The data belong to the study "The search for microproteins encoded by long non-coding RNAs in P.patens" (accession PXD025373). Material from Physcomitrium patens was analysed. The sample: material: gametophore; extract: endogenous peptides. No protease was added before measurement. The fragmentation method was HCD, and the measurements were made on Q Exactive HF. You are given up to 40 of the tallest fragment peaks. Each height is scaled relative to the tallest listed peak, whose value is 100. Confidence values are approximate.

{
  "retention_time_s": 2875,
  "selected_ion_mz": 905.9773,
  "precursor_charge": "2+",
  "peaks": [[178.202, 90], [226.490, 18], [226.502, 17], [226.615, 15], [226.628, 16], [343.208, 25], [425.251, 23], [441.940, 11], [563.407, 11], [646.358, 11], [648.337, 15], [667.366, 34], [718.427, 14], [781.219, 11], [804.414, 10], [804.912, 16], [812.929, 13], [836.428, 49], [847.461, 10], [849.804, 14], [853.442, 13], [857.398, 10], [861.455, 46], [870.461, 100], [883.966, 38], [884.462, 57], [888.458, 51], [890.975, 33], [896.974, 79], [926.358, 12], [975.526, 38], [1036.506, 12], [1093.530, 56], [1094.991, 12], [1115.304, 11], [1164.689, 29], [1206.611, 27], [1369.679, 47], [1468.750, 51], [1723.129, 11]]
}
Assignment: SVRVYLGAETTRSMGLA
Confidence: 99%
Modifications: none; Error: -0.4 ppm; Share of listed intensity explained: 47%; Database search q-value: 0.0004; Organism: Physcomitrium patens
Fragment matches: b3 = 343.208 | b4-NH3 = 425.251 | b12++ = 667.366 | b6 = 718.427 | y15-NH3++ = 804.414 | b15++ = 804.912 | y15++ = 812.929 | y8 = 836.428 | b16++ = 861.455 | precursor-H2O++ = 896.974 | b9 = 975.526 | y10 = 1036.506 | y11 = 1093.530 | y12 = 1206.611 | y13 = 1369.679 | y14 = 1468.750